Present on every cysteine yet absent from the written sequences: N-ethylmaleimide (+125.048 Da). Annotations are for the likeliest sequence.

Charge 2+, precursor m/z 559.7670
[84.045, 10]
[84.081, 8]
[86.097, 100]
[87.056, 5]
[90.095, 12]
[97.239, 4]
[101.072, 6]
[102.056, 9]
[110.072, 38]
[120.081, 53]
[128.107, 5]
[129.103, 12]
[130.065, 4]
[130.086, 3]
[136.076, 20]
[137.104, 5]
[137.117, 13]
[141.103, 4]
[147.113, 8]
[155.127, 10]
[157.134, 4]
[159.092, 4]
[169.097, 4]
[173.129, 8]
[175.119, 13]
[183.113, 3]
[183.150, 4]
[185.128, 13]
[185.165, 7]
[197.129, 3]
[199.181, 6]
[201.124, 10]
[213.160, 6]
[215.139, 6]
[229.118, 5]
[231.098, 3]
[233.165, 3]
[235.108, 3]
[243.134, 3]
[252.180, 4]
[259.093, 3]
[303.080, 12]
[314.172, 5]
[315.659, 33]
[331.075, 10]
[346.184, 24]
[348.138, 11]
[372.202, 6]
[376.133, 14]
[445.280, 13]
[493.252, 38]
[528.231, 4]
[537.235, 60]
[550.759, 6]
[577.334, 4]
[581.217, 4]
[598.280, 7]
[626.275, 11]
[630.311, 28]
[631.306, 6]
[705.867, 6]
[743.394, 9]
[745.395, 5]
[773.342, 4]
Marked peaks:
175.119  y1 +R
346.184  y3 +GN
493.252  y4 +F
630.311  y5 +H
315.659  y5++
743.394  y6 +L
372.202  y6++
376.133  b2 +CF
626.275  b4 +LH
773.342  b5 +F
348.138  a2
598.280  a4
550.759  precursor-H2O++
86.097  L/I immonium
87.056  N immonium
110.072  H immonium
120.081  F immonium
Putative peptide: CFLHFGNR
Certainty: high
Chemical formula: C51H71N15O12S
Theoretical neutral mass: 1117.5127 Da
Mass error: +6.0 ppm
From protein: LD30155p (lost, Q9VN21)
Position in protein: 422-429

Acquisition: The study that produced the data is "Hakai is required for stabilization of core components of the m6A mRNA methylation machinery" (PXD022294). Sample source (organism): Drosophila melanogaster. Sample conditions: strain: S2R+; material: cells; silac mix: Hakai knockdown (heavy) vs lacZ control knockdown (light), forward. Enzyme used for proteolysis: trypsin. The spectra come from Q Exactive Plus, and fragmentation was by HCD.